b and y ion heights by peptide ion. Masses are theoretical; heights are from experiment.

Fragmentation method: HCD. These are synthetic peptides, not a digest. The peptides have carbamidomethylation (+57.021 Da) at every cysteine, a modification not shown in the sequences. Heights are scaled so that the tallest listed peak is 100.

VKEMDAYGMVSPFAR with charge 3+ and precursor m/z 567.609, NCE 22
175.119	1	y1
228.171	2	b2
245.642	20	y4²⁺
289.158	20	y5²⁺
338.692	5	y6²⁺
357.213	1	b3
393.224	4	y3
404.213	3	y7²⁺
419.194	1	b7²⁺
432.723	2	y8²⁺
447.705	4	b8²⁺
488.254	1	b4
490.277	56	y4
513.225	10	b9²⁺
549.774	3	y10²⁺
562.759	7	b10²⁺
577.309	100	y5
603.281	2	b5
606.275	10	b11²⁺
607.287	2	y11²⁺
654.802	1	b12²⁺
674.318	9	b6
676.378	45	y6
807.418	7	y7
837.381	8	b7
864.440	13	y8
894.403	23	b8
1025.443	33	b9
1124.511	7	b10
1211.543	4	b11

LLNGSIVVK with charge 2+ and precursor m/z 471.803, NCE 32
147.113	35	y1
227.175	27	b2
246.181	19	y2
341.218	2	b3
345.250	15	y3
398.240	7	b4
415.261	3	y8²⁺
458.334	3	y4
485.272	2	b5
545.366	5	y5
602.387	18	y6
716.430	100	y7
829.514	85	y8

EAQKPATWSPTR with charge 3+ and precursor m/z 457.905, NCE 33
175.119	25	y1
187.113	20	y3²⁺
201.087	2	b2
230.629	6	y4²⁺
276.167	12	y2
323.669	1	y5²⁺
329.146	2	b3
373.219	92	y3
457.241	2	b4
458.238	9	y8²⁺
460.251	100	y4
500.248	1	b9²⁺
522.285	8	y9²⁺
554.293	1	b5
621.833	1	y11²⁺
625.330	2	b6
646.331	38	y5
726.378	3	b7
747.378	9	y6
818.416	4	y7
912.457	1	b8
915.468	18	y8

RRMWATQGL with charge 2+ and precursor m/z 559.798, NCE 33
132.102	97	y1
159.095	9	immonium W
189.123	68	y2
313.210	19	b2
317.182	23	y3
351.187	15	b5²⁺
401.711	61	b6²⁺
465.740	100	b7²⁺
494.251	71	b8²⁺
962.488	18	y8

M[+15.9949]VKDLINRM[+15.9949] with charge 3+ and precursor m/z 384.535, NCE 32
166.053	5	y1
218.602	1	y3²⁺
247.111	6	b2
275.144	1	y4²⁺
322.154	7	y2
375.206	4	b3
436.197	100	y3
453.247	1	y7²⁺
490.233	29	b4
549.281	14	y4
603.317	24	b5
662.365	3	y5
777.392	3	y6

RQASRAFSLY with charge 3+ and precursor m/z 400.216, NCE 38
182.081	100	y1
285.167	6	b2
295.165	4	y2
300.172	30	b5²⁺
335.691	18	b6²⁺
356.204	7	b3
409.225	23	b7²⁺
422.222	5	y7²⁺
443.236	7	b4
452.741	55	b8²⁺
817.443	12	b7
904.475	13	b8

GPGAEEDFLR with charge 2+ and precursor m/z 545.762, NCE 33
155.081	40	b2
175.119	21	y1
212.103	34	b3
283.140	19	b4
288.203	6	y2
412.183	5	b5
435.271	25	y3
517.251	64	y9²⁺
550.298	20	y4
679.341	43	y5
808.384	68	y6
879.421	29	y7
936.442	100	y8

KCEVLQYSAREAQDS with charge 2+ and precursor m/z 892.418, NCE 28
289.133	21	b2
418.175	18	b3
517.244	29	b4
630.328	30	b5
682.835	9	b11²⁺
705.316	14	y6
718.354	15	b12²⁺
758.387	26	b6
776.353	21	y7
782.383	44	b13²⁺
828.370	9	y14²⁺
839.896	100	b14²⁺
863.385	54	y8
1026.449	75	y9
1154.507	57	y10
1267.591	53	y11
1366.660	20	y12
1495.702	12	y13

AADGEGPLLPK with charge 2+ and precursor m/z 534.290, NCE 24
143.081	41	b2
147.113	19	y1
244.166	100	y2
258.108	20	b3
315.130	5	b4
357.250	9	y3
444.173	14	b5
463.253	33	y9²⁺
498.772	13	y10²⁺
567.386	11	y5
624.408	52	y6
711.331	9	b8
753.451	11	y7
810.472	26	y8
824.415	31	b9
925.499	64	y9

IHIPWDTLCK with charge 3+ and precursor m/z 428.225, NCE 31
147.113	16	y1
210.617	2	y3²⁺
251.150	99	b2
307.143	87	y2
324.187	8	b5²⁺
364.234	100	b3
420.228	40	y3
521.275	58	y4
636.302	44	y5
647.366	6	b5
762.393	2	b6

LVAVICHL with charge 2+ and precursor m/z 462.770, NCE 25
213.160	39	b2
269.161	14	y2
271.641	1	y4²⁺
284.197	13	b3
321.176	1	y5²⁺
356.694	1	y6²⁺
383.265	2	b4
406.228	1	y7²⁺
429.191	14	y3
496.349	1	b5
542.276	21	y4
641.344	15	y5
712.381	100	y6
793.439	1	b7
811.449	8	y7

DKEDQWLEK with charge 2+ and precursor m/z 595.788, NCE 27
147.113	40	y1
244.129	42	b2
276.155	40	y2
373.172	26	b3
389.239	22	y3
401.672	2	b6²⁺
458.214	1	b7²⁺
488.199	23	b4
522.735	1	b8²⁺
538.275	93	y8²⁺
575.319	22	y4
616.257	7	b5
703.377	25	y5
802.337	11	b6
818.404	47	y6
915.421	14	b7
947.447	100	y7
1044.463	16	b8

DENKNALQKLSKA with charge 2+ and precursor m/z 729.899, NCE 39
218.150	94	y2
245.077	100	b2
305.182	83	y3
359.120	24	b3
418.266	27	y4
487.215	10	b4
546.361	45	y5
550.843	12	y10²⁺
601.258	24	b5
672.295	22	b6
674.420	16	y6
785.379	17	b7
787.504	17	y7
858.541	22	y8
913.437	12	b8
972.584	26	y9

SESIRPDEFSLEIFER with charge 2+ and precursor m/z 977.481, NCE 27
175.119	54	y1
304.114	10	b3
451.230	6	y3
564.314	42	y4
573.299	42	b5
691.335	6	y11²⁺
695.828	10	b12²⁺
752.370	7	b13²⁺
769.386	8	y12²⁺
785.379	100	b7
869.444	87	y14²⁺
914.421	17	b8
1040.541	18	y8
1169.584	74	y9
1261.606	9	b11
1381.663	47	y11
1390.649	28	b12
1503.733	11	b13
1779.844	20	b15